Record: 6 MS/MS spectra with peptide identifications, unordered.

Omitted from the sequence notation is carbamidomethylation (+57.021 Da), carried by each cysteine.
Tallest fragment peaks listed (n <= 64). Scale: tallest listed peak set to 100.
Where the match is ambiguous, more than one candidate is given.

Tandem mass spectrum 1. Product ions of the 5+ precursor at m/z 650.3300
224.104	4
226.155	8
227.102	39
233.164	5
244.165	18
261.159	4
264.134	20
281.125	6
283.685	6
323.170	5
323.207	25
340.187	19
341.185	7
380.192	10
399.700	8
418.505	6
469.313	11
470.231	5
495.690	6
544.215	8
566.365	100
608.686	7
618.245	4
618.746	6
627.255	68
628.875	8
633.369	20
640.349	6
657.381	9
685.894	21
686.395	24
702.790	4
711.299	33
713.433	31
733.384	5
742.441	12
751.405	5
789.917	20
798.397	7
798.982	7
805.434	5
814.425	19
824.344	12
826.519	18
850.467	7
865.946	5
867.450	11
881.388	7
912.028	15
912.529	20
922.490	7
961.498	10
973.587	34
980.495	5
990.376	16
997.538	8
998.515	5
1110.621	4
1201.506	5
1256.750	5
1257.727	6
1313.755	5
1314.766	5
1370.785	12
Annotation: 244.165 (y2), 469.313 (y4), 566.365 (y5), 283.685 (y5^2), 713.433 (y6), 826.519 (y7), 973.587 (y8), 1256.750 (y11), 628.875 (y11^2), 1313.755 (y12), 657.381 (y12^2), 1370.785 (y13), 685.894 (y13^2), 742.441 (y14^2), 798.982 (y15^2), 912.028 (y17^2), 226.155 (y2-H2O), 323.207 (internal PPK), 340.187 (internal PEL), 686.395 (y13^2 M+1), 912.529 (y17^2 M+1), 1314.766 (y12 M+1)
First choice: CDKTHTCPPCPAPELLGGPSVFLFPPKPK (prob. 0.90)
Molecular formula: C147H227N37O40S3 | Monoisotopic mass: 3246.6028 Da | Error: +3.3 ppm | Intensity explained: 48%

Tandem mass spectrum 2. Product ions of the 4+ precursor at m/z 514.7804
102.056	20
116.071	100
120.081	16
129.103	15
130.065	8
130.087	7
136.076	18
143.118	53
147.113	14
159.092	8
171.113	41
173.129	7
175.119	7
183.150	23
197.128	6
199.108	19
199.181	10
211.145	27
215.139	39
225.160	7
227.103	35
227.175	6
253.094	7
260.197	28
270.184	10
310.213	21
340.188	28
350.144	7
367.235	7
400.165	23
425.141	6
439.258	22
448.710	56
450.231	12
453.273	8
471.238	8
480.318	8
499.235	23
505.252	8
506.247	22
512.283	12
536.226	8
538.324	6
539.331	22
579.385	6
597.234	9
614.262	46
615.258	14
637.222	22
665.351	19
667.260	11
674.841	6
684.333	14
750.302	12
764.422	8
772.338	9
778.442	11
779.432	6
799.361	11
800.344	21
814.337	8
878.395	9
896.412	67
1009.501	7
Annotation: 147.113 (y1), 260.197 (y2), 512.283 (y4), 684.333 (y6), 799.361 (y7), 896.412 (y8), 448.710 (y8^2), 1009.501 (y9), 505.252 (y9^2), 674.841 (y12^2), 450.231 (y12^3), 171.113 (b2), 270.184 (b3), 367.235 (b4), 480.318 (b5), 579.385 (b6), 129.103 (y1-H2O), 130.087 (y1-NH3), 878.395 (y8-H2O), 143.118 (a2), 310.213 (internal IVP), 340.188 (internal PEI), 425.141 (internal DGDH), 439.258 (internal PIVE), 453.273 (internal PEIL), 637.222 (internal PDGDHD), 665.351 (internal PIVEPE), 102.056 (immonium E)
First choice: GIVPIVEPEILPDGDHDLK (prob. 0.99)
Molecular formula: C93H150N22O30 | Monoisotopic mass: 2055.0888 Da | Error: +1.8 ppm | Intensity explained: 47%

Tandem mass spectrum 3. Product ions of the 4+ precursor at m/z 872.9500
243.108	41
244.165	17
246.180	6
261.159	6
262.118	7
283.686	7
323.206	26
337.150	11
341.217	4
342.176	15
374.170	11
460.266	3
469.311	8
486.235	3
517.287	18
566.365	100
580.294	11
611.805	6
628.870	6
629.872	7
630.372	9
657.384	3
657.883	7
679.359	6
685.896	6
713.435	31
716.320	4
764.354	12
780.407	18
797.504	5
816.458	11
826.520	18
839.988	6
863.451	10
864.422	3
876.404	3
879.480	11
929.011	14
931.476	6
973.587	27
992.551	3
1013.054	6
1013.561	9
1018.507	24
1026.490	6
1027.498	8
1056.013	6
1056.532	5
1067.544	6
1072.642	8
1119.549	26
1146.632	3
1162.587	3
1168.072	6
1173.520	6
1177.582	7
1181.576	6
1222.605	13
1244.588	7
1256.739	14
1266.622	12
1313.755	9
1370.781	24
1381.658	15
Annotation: 244.165 (y2), 469.311 (y4), 566.365 (y5), 283.686 (y5^2), 713.435 (y6), 826.520 (y7), 973.587 (y8), 1072.642 (y9), 1256.739 (y11), 628.870 (y11^2), 1313.755 (y12), 657.384 (y12^2), 1370.781 (y13), 685.896 (y13^2), 323.206 (internal PPK), 341.217 (internal LLGG)
First choice: [+42.0106]-KSCDTPPPCPRCPAPELLGGPSVFLFPPKPK (prob. 0.90)
Molecular formula: C158H246N40O43S3 | Monoisotopic mass: 3487.7455 Da | Error: +7.3 ppm | Intensity explained: 41% | From protein: Immunoglobulin heavy constant gamma 3 (IGHG3, P01860) | Protein positions: 148-178 | Taxon: Homo sapiens

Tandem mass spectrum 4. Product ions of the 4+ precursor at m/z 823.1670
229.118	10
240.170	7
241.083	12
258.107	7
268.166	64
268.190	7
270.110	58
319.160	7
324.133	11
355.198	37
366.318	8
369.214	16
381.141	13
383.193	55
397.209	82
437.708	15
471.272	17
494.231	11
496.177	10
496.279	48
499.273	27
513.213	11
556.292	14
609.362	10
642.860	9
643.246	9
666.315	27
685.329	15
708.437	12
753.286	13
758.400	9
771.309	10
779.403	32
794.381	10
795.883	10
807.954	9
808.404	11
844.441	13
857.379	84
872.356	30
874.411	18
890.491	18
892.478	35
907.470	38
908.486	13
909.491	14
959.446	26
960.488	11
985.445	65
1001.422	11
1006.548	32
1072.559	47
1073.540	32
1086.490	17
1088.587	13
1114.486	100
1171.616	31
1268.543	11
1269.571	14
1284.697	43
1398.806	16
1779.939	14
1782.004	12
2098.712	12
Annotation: 844.441 (y7), 959.446 (y8), 1072.559 (y9), 1171.616 (y10), 1284.697 (y11), 642.860 (y11^2), 1779.939 (y16), 890.491 (y16^2), 1088.587 (y20^2), 499.273 (b4), 556.292 (b5), 685.329 (b6), 857.379 (b8), 985.445 (b9), 1114.486 (b10), 1268.543 (b12), 471.272 (a4), 1086.490 (a10), 268.166 (internal PGL), 270.110 (internal PGD), 324.133 (internal HGE), 383.193 (internal PGDI), 397.209 (internal EPGL), 496.279 (internal PGDII), 609.362 (internal PGDIII)
First choice: ITFHGEGDQEPGLEPGDIIIVLDQKDHAVF (prob. 0.90)
Molecular formula: C148H225N37O48 | Monoisotopic mass: 3288.6303 Da | Error: +2.6 ppm | Intensity explained: 59% | From protein: DnaJ homolog subfamily A member 1 (DNAJA1, P31689) | Protein positions: 222-251 | Taxon: Homo sapiens

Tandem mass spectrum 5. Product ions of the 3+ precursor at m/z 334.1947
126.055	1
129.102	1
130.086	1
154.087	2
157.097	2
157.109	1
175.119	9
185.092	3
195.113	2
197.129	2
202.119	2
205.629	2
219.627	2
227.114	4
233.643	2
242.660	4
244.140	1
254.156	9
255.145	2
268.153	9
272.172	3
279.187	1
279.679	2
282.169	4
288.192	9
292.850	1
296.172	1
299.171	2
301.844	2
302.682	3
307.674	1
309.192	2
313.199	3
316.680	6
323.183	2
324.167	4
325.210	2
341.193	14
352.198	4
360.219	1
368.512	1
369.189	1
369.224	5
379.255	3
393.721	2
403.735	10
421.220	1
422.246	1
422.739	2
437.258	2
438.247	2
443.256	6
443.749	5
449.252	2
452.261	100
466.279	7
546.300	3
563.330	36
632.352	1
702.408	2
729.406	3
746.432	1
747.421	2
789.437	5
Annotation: 175.119 (y1), 272.172 (y2), 369.224 (y3), 466.279 (y4), 233.643 (y4^2), 563.330 (y5), 282.169 (y5^2), 360.219 (y6^2), 403.735 (y7^2), 452.261 (y8^2), 301.844 (y8^3), 195.113 (b2), 438.247 (b4), 219.627 (b4^2), 268.153 (b5^2), 632.352 (b6), 316.680 (b6^2), 729.406 (b7), 157.109 (y1-H2O), 255.145 (y2-NH3), 352.198 (y3-NH3), 449.252 (y4-NH3), 546.300 (y5-NH3), 702.408 (y6-NH3), 789.437 (y7-NH3), 443.256 (y8-H2O^2), 443.749 (y8-NH3^2), 421.220 (b4-NH3), 307.674 (b6-H2O^2), 157.097 (internal PS-CO), 185.092 (internal PS), 244.140 (internal SR), 323.183 (internal PSR-H2O), 341.193 (internal PSR)
First choice: PPSRPPPPR (prob. 0.99)
Molecular formula: C45H73N15O11 | Monoisotopic mass: 999.5614 Da | Error: +0.9 ppm | Intensity explained: 78% | From protein: Bridging integrator 2 (BIN2, Q9UBW5) | Protein positions: 413-421 | Taxon: Homo sapiens

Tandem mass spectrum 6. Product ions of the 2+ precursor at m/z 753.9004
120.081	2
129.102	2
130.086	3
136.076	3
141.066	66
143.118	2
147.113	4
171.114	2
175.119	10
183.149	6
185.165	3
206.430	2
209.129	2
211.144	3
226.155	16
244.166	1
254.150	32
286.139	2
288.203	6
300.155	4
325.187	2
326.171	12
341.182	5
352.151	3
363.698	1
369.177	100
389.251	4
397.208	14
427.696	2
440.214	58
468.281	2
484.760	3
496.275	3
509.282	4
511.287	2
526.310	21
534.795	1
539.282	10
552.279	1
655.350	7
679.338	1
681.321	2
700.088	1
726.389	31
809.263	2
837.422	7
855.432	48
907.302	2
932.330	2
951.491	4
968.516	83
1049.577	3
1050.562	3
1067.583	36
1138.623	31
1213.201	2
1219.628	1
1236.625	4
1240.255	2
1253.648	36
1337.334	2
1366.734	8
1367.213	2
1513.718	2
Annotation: 175.119 (y1), 288.203 (y2), 389.251 (y3), 526.310 (y4), 655.350 (y5), 726.389 (y6), 363.698 (y6^2), 855.432 (y7), 968.516 (y8), 484.760 (y8^2), 1067.583 (y9), 1138.623 (y10), 1253.648 (y11), 1366.734 (y12), 141.066 (b1), 254.150 (b2), 369.177 (b3), 440.214 (b4), 539.282 (b5), 509.282 (y4-NH3), 837.422 (y7-H2O), 951.491 (y8-NH3), 1049.577 (y9-H2O), 1050.562 (y9-NH3), 1236.625 (y11-NH3), 226.155 (a2), 341.182 (a3), 511.287 (a5), 143.118 (internal AV-CO), 171.114 (internal AV), 286.139 (internal DAV), 300.155 (internal LDA)
First choice: [+43.0058]-PLDAVIEAEHTLR (prob. 0.99)
Molecular formula: C65H107N19O22 | Monoisotopic mass: 1505.7838 Da | Error: +1.6 ppm | Intensity explained: 88% | From protein: ATP-dependent RNA helicase A (DHX9, Q08211) | Protein positions: 825-837 | Taxon: Homo sapiens

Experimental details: The sample material stems from Homo sapiens. The fragments were produced by HCD.